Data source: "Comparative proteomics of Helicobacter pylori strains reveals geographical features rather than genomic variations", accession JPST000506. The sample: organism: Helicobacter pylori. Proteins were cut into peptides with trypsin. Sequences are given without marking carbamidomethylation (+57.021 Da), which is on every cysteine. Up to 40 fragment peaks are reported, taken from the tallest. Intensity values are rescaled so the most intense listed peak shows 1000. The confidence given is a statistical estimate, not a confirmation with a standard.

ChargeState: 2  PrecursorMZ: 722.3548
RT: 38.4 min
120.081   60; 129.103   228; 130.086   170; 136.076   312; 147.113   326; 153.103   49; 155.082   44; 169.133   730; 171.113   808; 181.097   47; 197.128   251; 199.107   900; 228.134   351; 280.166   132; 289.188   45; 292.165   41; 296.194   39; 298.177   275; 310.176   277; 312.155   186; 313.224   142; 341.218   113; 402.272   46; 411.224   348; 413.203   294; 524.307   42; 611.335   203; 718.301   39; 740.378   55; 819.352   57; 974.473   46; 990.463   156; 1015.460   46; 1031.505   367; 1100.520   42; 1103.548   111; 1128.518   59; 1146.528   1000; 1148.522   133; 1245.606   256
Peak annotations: 147.113 -> y1; 310.176 -> y2; 411.224 -> y3; 524.307 -> y4; 611.335 -> y5; 740.378 -> y6; 974.473 -> y8; 1031.505 -> y9; 1146.528 -> y10; 1245.606 -> y11; 199.107 -> b2; 298.177 -> b3; 413.203 -> b4; 129.103 -> y1-H2O; 130.086 -> y1-NH3; 292.165 -> y2-H2O; 1128.518 -> y10-H2O; 181.097 -> b2-H2O; 280.166 -> b3-H2O; 171.113 -> a2; 169.133 -> internal PV-CO; 197.128 -> internal PV; 312.155 -> internal PVN[Deamidated]; 120.081 -> imm F; 136.076 -> imm Y
Proposed sequence: TPVN[Deamidated]GSFESITYK
How sure: confident, 99%
Modifications: deamidation on N4; Chemical formula: C65H98N14O23; Theoretical neutral mass: 1442.6929 Da; Error: +1.5 ppm; Intensity explained: 84%; Precursor neutral mass: 1442.695 Da; Residues the ladder does not order: T1-P2, S6-F7